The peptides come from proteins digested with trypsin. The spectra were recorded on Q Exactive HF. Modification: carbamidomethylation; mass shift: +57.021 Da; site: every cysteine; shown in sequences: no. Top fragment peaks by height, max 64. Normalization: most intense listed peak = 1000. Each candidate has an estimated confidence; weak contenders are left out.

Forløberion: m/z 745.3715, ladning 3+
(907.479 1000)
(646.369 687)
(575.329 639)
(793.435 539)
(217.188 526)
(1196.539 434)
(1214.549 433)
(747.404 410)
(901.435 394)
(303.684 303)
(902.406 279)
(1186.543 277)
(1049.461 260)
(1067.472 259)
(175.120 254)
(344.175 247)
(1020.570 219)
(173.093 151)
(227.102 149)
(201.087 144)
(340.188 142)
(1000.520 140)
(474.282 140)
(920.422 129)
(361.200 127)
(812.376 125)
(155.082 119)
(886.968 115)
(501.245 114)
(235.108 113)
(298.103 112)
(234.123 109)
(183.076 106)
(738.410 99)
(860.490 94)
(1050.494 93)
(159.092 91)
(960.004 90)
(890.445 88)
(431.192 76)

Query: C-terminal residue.
Arginine, R.

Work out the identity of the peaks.
y1 at 175.120, y2 at 361.200, y3 at 474.282, y4 at 575.329, y5 at 646.369, y6 at 793.435, y7 at 907.479, y8 at 1020.570, y15++ at 960.004, b2 at 201.087, b8 at 920.422, b9 at 1067.472, b10 at 1214.549, y2-NH3 at 344.175, y7-NH3 at 890.445, b2-H2O at 183.076, b3-H2O at 298.103, b8-H2O at 902.406, b9-H2O at 1049.461, b10-H2O at 1196.539, a2 at 173.093, internal-FS at 235.108, imm(W) at 159.092

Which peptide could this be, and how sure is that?
EADFSVRDFFINFATIWR
ID confidence: 99%

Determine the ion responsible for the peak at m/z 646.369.
m/z 646.369 is y5: the last 5 residues (ATIWR), charge 1+.

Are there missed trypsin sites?
Cleavage was missed after R7, for a total of 1.